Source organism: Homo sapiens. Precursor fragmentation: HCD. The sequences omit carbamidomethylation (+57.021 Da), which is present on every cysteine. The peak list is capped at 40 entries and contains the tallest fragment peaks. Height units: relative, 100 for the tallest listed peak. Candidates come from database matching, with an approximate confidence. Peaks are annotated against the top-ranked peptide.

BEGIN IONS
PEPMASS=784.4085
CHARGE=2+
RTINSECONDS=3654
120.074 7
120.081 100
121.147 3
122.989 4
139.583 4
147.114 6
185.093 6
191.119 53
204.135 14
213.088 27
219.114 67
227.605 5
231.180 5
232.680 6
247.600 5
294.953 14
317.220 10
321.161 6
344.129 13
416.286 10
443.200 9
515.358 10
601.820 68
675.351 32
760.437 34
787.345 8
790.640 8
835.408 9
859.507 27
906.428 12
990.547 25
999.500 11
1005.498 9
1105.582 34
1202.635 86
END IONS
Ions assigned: immonium F (120.081), y1 (147.114), PD-CO internal (185.093), a2 (191.119), y2 (204.135), PD internal (213.088), b2 (219.114), y3 (317.220), PDM internal (344.129), y4 (416.286), PDMV internal (443.200), y5 (515.358), y11^2 (601.820), y12^2 (675.351), y7 (760.437), y8 (859.507), y9 (990.547), y10 (1105.582), y11 (1202.635)
First choice: AFFPDMVNMVVLGK (0.99)
Chemical formula: C73H114N16O18S2
Monoisotopic mass: 1566.7938 Da
Mass error: +5.5 ppm
Protein: Protein-arginine deiminase type-1 (PADI1, Q9ULC6)
Neutral mass: 1566.802 Da
Order not fixed by the main ion series: A1-F2, N8-M9